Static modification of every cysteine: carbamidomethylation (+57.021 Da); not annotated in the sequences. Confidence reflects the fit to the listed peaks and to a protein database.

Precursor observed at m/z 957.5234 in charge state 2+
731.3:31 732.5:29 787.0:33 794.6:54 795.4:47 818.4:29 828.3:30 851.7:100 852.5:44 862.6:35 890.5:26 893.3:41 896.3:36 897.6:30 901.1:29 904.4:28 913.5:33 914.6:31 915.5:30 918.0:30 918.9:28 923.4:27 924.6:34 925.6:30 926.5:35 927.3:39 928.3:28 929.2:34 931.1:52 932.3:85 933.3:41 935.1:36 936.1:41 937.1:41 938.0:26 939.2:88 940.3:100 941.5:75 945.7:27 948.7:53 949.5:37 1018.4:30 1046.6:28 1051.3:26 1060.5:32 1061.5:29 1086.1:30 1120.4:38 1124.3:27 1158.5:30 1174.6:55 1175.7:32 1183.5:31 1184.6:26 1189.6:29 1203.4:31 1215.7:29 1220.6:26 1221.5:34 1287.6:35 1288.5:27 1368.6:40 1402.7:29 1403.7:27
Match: LVLWDINKNGIEETAAK (99%)
Mods: none | Matched intensity: 24% | Cleavages seen: 8 of 16 | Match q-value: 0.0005 | Protein: Estradiol 17-beta-dehydrogenase 11 (Hsd17b11, Q9EQ06) | Precursor neutral mass: 1913.032 Da | Residues whose order the peaks leave open: L3-W4, G10-K17
Peak assignments:
818.4: y8
851.7: y15++
901.1: y16++
932.3: y9
933.3: y9 M+1
948.7: precursor-H2O++
1060.5: y10
1174.6: y11
1175.7: y11 M+1
1287.6: y12
1288.5: y12 M+1
1402.7: y13
1403.7: y13 M+1

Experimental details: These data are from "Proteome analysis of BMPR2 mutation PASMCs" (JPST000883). Biological source: Mus musculus. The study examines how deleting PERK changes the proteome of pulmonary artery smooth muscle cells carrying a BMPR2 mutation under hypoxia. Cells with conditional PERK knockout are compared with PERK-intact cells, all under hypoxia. Sample details: material: pulmonary artery smooth muscle cells; treatment: hypoxia. The proteins had been digested by trypsin. Note that the instrument was Orbitrap Fusion ETD. Fragment masses are of low resolution, good to about 0.5 m/z.